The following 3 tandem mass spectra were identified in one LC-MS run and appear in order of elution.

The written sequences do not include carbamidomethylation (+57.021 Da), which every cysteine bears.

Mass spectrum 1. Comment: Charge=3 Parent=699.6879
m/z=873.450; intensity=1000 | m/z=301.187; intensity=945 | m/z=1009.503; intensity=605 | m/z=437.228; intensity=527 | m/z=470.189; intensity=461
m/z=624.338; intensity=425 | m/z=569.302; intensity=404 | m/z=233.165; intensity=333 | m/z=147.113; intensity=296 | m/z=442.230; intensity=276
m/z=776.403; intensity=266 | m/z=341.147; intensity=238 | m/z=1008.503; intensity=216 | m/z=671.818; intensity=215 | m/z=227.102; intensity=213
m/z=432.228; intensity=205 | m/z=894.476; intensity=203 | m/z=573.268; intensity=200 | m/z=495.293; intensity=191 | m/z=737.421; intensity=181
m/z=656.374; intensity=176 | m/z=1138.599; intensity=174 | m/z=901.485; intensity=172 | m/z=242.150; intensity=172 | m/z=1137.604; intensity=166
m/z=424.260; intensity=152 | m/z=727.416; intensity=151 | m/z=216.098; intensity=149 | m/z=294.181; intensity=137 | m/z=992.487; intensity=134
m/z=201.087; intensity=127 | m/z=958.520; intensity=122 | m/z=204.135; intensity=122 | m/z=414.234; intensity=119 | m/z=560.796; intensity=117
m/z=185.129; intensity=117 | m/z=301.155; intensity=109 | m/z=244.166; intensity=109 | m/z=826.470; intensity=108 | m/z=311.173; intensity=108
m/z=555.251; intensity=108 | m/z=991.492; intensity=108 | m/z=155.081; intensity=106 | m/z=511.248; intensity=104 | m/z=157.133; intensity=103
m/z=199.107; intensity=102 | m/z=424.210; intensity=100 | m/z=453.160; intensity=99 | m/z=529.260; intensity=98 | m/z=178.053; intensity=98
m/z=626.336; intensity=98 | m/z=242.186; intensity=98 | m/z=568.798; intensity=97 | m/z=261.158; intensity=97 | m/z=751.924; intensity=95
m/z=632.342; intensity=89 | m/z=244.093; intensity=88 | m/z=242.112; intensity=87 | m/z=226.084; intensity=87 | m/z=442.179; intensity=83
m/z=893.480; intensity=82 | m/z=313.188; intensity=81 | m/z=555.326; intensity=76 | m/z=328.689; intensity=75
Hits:
  AGLAEISIPENEPGSSIMPGK 98%
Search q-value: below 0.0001
Organism: Staphylococcus aureus
Precursor neutral mass: 2096.042 Da
Assigned peaks:
m/z=873.450; intensity=1000; label=y9 | m/z=301.187; intensity=945; label=y3 | m/z=1009.503; intensity=605; label=n/a | m/z=437.228; intensity=527; label=y9^2 | m/z=470.189; intensity=461; label=internal PENE
m/z=624.338; intensity=425; label=b7-H2O | m/z=569.302; intensity=404; label=n/a | m/z=233.165; intensity=333; label=n/a | m/z=147.113; intensity=296; label=y1 | m/z=442.230; intensity=276; label=b5
m/z=776.403; intensity=266; label=y8 | m/z=341.147; intensity=238; label=internal PEN | m/z=1008.503; intensity=216; label=n/a | m/z=671.818; intensity=215; label=y13^2 | m/z=227.102; intensity=213; label=n/a
m/z=432.228; intensity=205; label=y4 | m/z=894.476; intensity=203; label=n/a | m/z=573.268; intensity=200; label=internal PGSSIM | m/z=495.293; intensity=191; label=n/a | m/z=737.421; intensity=181; label=b8-H2O
m/z=656.374; intensity=176; label=n/a | m/z=1138.599; intensity=174; label=n/a | m/z=901.485; intensity=172; label=n/a | m/z=242.150; intensity=172; label=b3 | m/z=1137.604; intensity=166; label=n/a
m/z=424.260; intensity=152; label=n/a | m/z=727.416; intensity=151; label=n/a | m/z=216.098; intensity=149; label=n/a | m/z=294.181; intensity=137; label=n/a | m/z=992.487; intensity=134; label=n/a
m/z=201.087; intensity=127; label=n/a | m/z=958.520; intensity=122; label=n/a | m/z=204.135; intensity=122; label=y2 | m/z=414.234; intensity=119; label=a5 | m/z=560.796; intensity=117; label=n/a
m/z=185.129; intensity=117; label=n/a | m/z=301.155; intensity=109; label=n/a | m/z=244.166; intensity=109; label=n/a | m/z=826.470; intensity=108; label=n/a | m/z=311.173; intensity=108; label=n/a
m/z=555.251; intensity=108; label=n/a | m/z=991.492; intensity=108; label=n/a | m/z=155.081; intensity=106; label=n/a | m/z=511.248; intensity=104; label=n/a | m/z=157.133; intensity=103; label=n/a
m/z=199.107; intensity=102; label=n/a | m/z=424.210; intensity=100; label=n/a | m/z=453.160; intensity=99; label=n/a | m/z=529.260; intensity=98; label=n/a | m/z=178.053; intensity=98; label=n/a
m/z=626.336; intensity=98; label=n/a | m/z=242.186; intensity=98; label=n/a | m/z=568.798; intensity=97; label=n/a | m/z=261.158; intensity=97; label=n/a | m/z=751.924; intensity=95; label=n/a
m/z=632.342; intensity=89; label=y6 | m/z=244.093; intensity=88; label=n/a | m/z=242.112; intensity=87; label=internal PGS | m/z=226.084; intensity=87; label=n/a | m/z=442.179; intensity=83; label=n/a
m/z=893.480; intensity=82; label=n/a | m/z=313.188; intensity=81; label=b4 | m/z=555.326; intensity=76; label=n/a | m/z=328.689; intensity=75; label=n/a

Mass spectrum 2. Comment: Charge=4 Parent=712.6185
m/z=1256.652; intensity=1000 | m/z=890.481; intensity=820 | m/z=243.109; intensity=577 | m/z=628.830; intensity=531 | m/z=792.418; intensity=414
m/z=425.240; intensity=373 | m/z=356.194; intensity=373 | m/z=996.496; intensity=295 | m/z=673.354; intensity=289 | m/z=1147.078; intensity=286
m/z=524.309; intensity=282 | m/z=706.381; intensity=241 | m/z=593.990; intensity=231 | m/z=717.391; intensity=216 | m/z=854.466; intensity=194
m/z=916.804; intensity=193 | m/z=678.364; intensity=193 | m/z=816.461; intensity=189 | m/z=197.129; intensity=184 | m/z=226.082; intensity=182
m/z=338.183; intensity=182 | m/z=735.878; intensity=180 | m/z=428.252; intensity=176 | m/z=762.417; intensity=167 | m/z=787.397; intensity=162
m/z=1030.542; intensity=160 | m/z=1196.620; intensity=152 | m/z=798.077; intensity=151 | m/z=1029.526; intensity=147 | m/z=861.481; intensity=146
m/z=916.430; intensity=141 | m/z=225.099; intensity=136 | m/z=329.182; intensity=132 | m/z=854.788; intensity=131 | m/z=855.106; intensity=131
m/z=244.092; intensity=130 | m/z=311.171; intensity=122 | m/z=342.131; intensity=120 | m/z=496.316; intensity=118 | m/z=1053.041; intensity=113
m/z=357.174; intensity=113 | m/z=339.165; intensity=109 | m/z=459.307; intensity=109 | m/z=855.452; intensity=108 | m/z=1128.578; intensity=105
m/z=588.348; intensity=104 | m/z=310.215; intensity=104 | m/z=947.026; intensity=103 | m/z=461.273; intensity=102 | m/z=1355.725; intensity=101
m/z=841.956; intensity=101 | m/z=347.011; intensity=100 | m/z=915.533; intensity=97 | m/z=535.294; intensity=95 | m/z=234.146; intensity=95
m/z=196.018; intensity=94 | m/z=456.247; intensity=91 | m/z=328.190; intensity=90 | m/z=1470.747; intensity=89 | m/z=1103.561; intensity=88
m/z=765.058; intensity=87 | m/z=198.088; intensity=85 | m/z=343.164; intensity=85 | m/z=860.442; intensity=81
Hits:
  VGEGIVSTIGSSKHHTEVLENPDNISK 99%
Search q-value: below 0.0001
Organism: Staphylococcus aureus
Precursor neutral mass: 2846.445 Da
Assigned peaks:
m/z=1256.652; intensity=1000; label=n/a | m/z=890.481; intensity=820; label=n/a | m/z=243.109; intensity=577; label=n/a | m/z=628.830; intensity=531; label=n/a | m/z=792.418; intensity=414; label=n/a
m/z=425.240; intensity=373; label=n/a | m/z=356.194; intensity=373; label=n/a | m/z=996.496; intensity=295; label=y18^2 | m/z=673.354; intensity=289; label=y6 | m/z=1147.078; intensity=286; label=y21^2
m/z=524.309; intensity=282; label=n/a | m/z=706.381; intensity=241; label=n/a | m/z=593.990; intensity=231; label=n/a | m/z=717.391; intensity=216; label=n/a | m/z=854.466; intensity=194; label=n/a
m/z=916.804; intensity=193; label=y26^3 | m/z=678.364; intensity=193; label=n/a | m/z=816.461; intensity=189; label=n/a | m/z=197.129; intensity=184; label=n/a | m/z=226.082; intensity=182; label=internal GEG-H2O
m/z=338.183; intensity=182; label=n/a | m/z=735.878; intensity=180; label=n/a | m/z=428.252; intensity=176; label=a5 | m/z=762.417; intensity=167; label=n/a | m/z=787.397; intensity=162; label=y7
m/z=1030.542; intensity=160; label=n/a | m/z=1196.620; intensity=152; label=y22^2 | m/z=798.077; intensity=151; label=y22^3 | m/z=1029.526; intensity=147; label=y9 | m/z=861.481; intensity=146; label=n/a
m/z=916.430; intensity=141; label=n/a | m/z=225.099; intensity=136; label=n/a | m/z=329.182; intensity=132; label=n/a | m/z=854.788; intensity=131; label=y24^3 | m/z=855.106; intensity=131; label=n/a
m/z=244.092; intensity=130; label=internal GEG | m/z=311.171; intensity=122; label=n/a | m/z=342.131; intensity=120; label=n/a | m/z=496.316; intensity=118; label=n/a | m/z=1053.041; intensity=113; label=y19^2
m/z=357.174; intensity=113; label=n/a | m/z=339.165; intensity=109; label=n/a | m/z=459.307; intensity=109; label=n/a | m/z=855.452; intensity=108; label=n/a | m/z=1128.578; intensity=105; label=n/a
m/z=588.348; intensity=104; label=n/a | m/z=310.215; intensity=104; label=n/a | m/z=947.026; intensity=103; label=n/a | m/z=461.273; intensity=102; label=y4 | m/z=1355.725; intensity=101; label=n/a
m/z=841.956; intensity=101; label=n/a | m/z=347.011; intensity=100; label=n/a | m/z=915.533; intensity=97; label=n/a | m/z=535.294; intensity=95; label=n/a | m/z=234.146; intensity=95; label=y2
m/z=196.018; intensity=94; label=n/a | m/z=456.247; intensity=91; label=b5 | m/z=328.190; intensity=90; label=n/a | m/z=1470.747; intensity=89; label=n/a | m/z=1103.561; intensity=88; label=y20^2
m/z=765.058; intensity=87; label=y21^3 | m/z=198.088; intensity=85; label=n/a | m/z=343.164; intensity=85; label=b4 | m/z=860.442; intensity=81; label=b17^2
Likely co-fragmented peptide: QNLPVLDVPEDVVEEGVRK, 3+, precursor 712.38. Ions: b2 = 243.109; b3 = 356.194; y4 = 459.307; y5 = 588.348; y6 = 717.391; y7 = 816.461; y8 = 915.533; y11 = 1256.652; y12 = 1355.725; y13 = 1470.747

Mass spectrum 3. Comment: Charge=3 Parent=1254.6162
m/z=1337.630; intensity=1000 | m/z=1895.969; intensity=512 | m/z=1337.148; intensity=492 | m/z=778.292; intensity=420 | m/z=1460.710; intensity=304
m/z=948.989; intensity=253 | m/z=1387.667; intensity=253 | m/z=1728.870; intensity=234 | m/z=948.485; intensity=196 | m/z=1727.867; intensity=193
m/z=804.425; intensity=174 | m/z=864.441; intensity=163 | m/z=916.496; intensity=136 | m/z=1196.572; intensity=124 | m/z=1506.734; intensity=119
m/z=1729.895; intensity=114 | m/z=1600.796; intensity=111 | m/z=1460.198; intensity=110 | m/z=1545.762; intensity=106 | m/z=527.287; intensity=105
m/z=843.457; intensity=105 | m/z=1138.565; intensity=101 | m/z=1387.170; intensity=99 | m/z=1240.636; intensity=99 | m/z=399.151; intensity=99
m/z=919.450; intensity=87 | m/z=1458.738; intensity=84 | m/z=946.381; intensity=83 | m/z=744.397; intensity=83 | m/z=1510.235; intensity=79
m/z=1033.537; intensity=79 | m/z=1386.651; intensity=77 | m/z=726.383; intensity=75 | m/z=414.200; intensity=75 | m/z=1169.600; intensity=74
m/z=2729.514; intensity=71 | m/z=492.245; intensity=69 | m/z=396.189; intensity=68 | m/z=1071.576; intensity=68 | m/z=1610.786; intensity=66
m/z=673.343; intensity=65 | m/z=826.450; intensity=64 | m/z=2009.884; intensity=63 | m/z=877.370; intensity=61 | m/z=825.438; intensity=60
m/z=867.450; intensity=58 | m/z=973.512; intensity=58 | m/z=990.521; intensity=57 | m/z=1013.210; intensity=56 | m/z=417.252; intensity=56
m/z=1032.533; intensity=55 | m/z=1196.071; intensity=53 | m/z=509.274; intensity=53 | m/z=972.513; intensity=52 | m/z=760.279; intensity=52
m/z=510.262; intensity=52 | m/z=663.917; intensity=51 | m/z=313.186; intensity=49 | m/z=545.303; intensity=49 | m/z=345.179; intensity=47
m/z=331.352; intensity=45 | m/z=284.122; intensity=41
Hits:
  GSVTSIQAVFVPADDYTDPAPATAFAHLDATTNLER 90%
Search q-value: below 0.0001
Organism: Staphylococcus aureus
Precursor neutral mass: 3760.827 Da
Assigned peaks:
m/z=1337.630; intensity=1000; label=n/a | m/z=1895.969; intensity=512; label=y18 | m/z=1337.148; intensity=492; label=y25^2 | m/z=778.292; intensity=420; label=n/a | m/z=1460.710; intensity=304; label=y27^2 13C
m/z=948.989; intensity=253; label=y18^2 13C | m/z=1387.667; intensity=253; label=n/a | m/z=1728.870; intensity=234; label=y16 13C | m/z=948.485; intensity=196; label=y18^2 | m/z=1727.867; intensity=193; label=y16
m/z=804.425; intensity=174; label=y7 | m/z=864.441; intensity=163; label=y16^2 | m/z=916.496; intensity=136; label=n/a | m/z=1196.572; intensity=124; label=n/a | m/z=1506.734; intensity=119; label=b30-NH3^2
m/z=1729.895; intensity=114; label=n/a | m/z=1600.796; intensity=111; label=n/a | m/z=1460.198; intensity=110; label=y27^2 | m/z=1545.762; intensity=106; label=n/a | m/z=527.287; intensity=105; label=b6-H2O
m/z=843.457; intensity=105; label=b9 | m/z=1138.565; intensity=101; label=n/a | m/z=1387.170; intensity=99; label=n/a | m/z=1240.636; intensity=99; label=y11 | m/z=399.151; intensity=99; label=internal PADD
m/z=919.450; intensity=87; label=y8 | m/z=1458.738; intensity=84; label=y13 | m/z=946.381; intensity=83; label=n/a | m/z=744.397; intensity=83; label=b8 | m/z=1510.235; intensity=79; label=n/a
m/z=1033.537; intensity=79; label=n/a | m/z=1386.651; intensity=77; label=y26^2 | m/z=726.383; intensity=75; label=b8-H2O | m/z=414.200; intensity=75; label=b5-H2O | m/z=1169.600; intensity=74; label=y10
m/z=2729.514; intensity=71; label=n/a | m/z=492.245; intensity=69; label=n/a | m/z=396.189; intensity=68; label=n/a | m/z=1071.576; intensity=68; label=b11-H2O | m/z=1610.786; intensity=66; label=n/a
m/z=673.343; intensity=65; label=b7 | m/z=826.450; intensity=64; label=n/a | m/z=2009.884; intensity=63; label=n/a | m/z=877.370; intensity=61; label=n/a | m/z=825.438; intensity=60; label=b9-H2O
m/z=867.450; intensity=58; label=n/a | m/z=973.512; intensity=58; label=b10-NH3 | m/z=990.521; intensity=57; label=b10 | m/z=1013.210; intensity=56; label=n/a | m/z=417.252; intensity=56; label=y3
m/z=1032.533; intensity=55; label=y9 | m/z=1196.071; intensity=53; label=n/a | m/z=509.274; intensity=53; label=internal PAPATA | m/z=972.513; intensity=52; label=b10-H2O | m/z=760.279; intensity=52; label=n/a
m/z=510.262; intensity=52; label=n/a | m/z=663.917; intensity=51; label=n/a | m/z=313.186; intensity=49; label=internal IQA | m/z=545.303; intensity=49; label=b6 | m/z=345.179; intensity=47; label=b4
m/z=331.352; intensity=45; label=n/a | m/z=284.122; intensity=41; label=internal PAD

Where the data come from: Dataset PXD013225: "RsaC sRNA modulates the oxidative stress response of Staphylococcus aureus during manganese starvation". Organism(s): Staphylococcus aureus. The sample: material: cytoplasmic proteins; method: label-free nanoLC-MS/MS. Enzyme used for proteolysis: trypsin.